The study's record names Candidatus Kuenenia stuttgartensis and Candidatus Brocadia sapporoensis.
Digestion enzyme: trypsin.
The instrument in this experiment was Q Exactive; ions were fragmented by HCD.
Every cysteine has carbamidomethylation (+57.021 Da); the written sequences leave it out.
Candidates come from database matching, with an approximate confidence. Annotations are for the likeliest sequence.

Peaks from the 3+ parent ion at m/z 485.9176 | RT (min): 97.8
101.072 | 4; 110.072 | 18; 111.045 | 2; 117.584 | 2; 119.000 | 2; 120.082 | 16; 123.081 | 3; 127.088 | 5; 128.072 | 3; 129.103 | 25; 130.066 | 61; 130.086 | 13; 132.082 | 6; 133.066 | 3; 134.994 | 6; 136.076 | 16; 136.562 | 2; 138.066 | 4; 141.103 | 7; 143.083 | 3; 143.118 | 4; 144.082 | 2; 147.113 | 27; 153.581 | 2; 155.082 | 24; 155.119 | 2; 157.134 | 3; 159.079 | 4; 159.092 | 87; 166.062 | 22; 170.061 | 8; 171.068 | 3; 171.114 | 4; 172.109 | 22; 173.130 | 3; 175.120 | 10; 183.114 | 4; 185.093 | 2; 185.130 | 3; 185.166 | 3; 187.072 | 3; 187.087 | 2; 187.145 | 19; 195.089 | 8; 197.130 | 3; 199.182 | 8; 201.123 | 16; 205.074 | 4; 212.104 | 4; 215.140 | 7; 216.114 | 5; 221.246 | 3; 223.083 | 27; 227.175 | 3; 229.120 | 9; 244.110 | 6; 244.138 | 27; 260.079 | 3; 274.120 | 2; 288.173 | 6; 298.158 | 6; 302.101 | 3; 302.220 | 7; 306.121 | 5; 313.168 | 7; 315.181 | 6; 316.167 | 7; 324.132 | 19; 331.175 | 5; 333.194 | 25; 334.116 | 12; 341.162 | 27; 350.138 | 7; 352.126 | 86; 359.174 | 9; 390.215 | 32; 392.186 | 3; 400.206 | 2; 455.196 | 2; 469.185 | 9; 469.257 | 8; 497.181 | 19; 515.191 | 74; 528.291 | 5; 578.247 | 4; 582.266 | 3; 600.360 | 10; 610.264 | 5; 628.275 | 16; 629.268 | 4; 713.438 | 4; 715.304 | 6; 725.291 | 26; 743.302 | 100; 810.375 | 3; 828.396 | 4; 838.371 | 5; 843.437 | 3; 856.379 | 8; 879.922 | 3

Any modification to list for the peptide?
Yes, it carries formylation on the N-terminus.

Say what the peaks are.
147.113 [y1 +K]; 333.194 [y2 +W]; 390.215 [y3 +G]; 244.138 [y4++ +P]; 713.438 [y6 +LL]; 166.062 [b1 +[+27.9949]-H]; 223.083 [b2 +G]; 352.126 [b3 +E]; 515.191 [b4 +Y]; 628.275 [b5 +L]; 743.302 [b6 +D]; 856.379 [b7 +L]; 129.103 [y1-H2O]; 130.086 [y1-NH3]; 315.181 [y2-H2O]; 316.167 [y2-NH3]; 469.257 [y4-H2O]; 205.074 [b2-H2O]; 334.116 [b3-H2O]; 497.181 [b4-H2O]; 610.264 [b5-H2O]; 725.291 [b6-H2O]; 838.371 [b7-H2O]; 138.066 [a1]; 195.089 [a2]; 324.132 [a3]; 715.304 [a6]; 828.396 [a7]; 127.088 [PG-CO internal]; 155.082 [PG internal]; 187.072 [GE internal]; 199.182 [LL-CO internal]; 201.123 [LD-CO internal]; 216.114 [GW-CO internal]; 227.175 [LL internal]; 229.120 [LD internal]; 244.110 [GW internal]; 341.162 [PGW internal]; 350.138 [GEY internal]; 392.186 [YLD internal]; 110.072 [immonium H]; 136.076 [immonium Y]; 159.092 [immonium W]

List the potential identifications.
[+27.9949]-HGEYLDLLPGWK
Conf.: fairly confident

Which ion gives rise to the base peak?
m/z 743.302 is labelled b6, which refers to the first 6 residues (HGEYLD), charge 1+.

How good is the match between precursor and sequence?
The calculated m/z equals 485.9137; accordingly, the error equals +7.9 ppm.